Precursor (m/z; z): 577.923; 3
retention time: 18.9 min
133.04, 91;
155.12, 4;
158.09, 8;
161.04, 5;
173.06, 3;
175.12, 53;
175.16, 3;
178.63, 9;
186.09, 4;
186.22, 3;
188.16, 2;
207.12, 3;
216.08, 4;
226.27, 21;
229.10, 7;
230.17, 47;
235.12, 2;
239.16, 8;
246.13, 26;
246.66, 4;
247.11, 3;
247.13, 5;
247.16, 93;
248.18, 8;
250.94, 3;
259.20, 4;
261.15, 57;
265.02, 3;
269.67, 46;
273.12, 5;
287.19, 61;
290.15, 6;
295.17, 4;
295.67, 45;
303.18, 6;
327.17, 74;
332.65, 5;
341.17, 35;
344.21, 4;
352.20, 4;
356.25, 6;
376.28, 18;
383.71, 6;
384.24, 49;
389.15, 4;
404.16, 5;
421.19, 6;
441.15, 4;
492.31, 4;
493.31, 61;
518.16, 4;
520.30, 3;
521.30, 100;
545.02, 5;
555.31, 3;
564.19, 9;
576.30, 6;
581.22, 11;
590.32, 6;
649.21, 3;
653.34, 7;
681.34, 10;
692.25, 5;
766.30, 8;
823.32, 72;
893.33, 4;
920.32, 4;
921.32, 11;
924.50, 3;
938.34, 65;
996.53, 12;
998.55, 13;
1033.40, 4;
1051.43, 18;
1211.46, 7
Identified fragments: 175.12 y1 +R, 290.15 y2 +D, 421.19 y3 +M, 581.22 y4 +C[Carbamidomethyl], 766.30 y6 +GQ, 823.32 y7 +G, 938.34 y8 +N[Deamidated], 1051.43 y9 +L, 1211.46 y10 +C[Carbamidomethyl], 287.19 b1 +[TMT6plex]-G, 384.24 b2 +P, 521.30 b3 +H, 261.15 b3++, 681.34 b4 +C[Carbamidomethyl], 341.17 b4++, 158.09 y1-NH3, 273.12 y2-NH3, 404.16 y3-NH3, 564.19 y4-NH3, 692.25 y5-NH3, 921.32 y8-NH3, 259.20 a1, 356.25 a2, 493.31 a3, 653.34 a4, 173.06 int(N[Deamidated]G), 186.09 int(GQ), 207.12 int(PH-CO), 235.12 int(PH), 389.15 int(C[Carbamidomethyl]LN[Deamidated]), 133.04 imm. C(cam), 230.17 tag ion
Best match: [TMT6plex]-GPHC[Carbamidomethyl]LN[Deamidated]GGQC[Carbamidomethyl]MDR [0.99]
Matched intensity: 62%; Cleavages seen: 11 of 12; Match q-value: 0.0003; Species: Homo sapiens; Neutral mass: 1730.747 Da; Residues the ladder does not order: G8-Q9

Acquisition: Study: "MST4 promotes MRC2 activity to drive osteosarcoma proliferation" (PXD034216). The sample is from Homo sapiens. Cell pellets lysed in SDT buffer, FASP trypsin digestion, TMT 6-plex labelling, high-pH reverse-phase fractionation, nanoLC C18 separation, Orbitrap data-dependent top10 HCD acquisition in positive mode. Experimental condition: strain: SaOS-2; material: osteosarcoma cells; tmt mix: MST4 overexpression and empty vector control, three replicates each. The digesting enzyme was trypsin. The mass spectrometer used was Orbitrap Fusion, with HCD as the fragmentation method.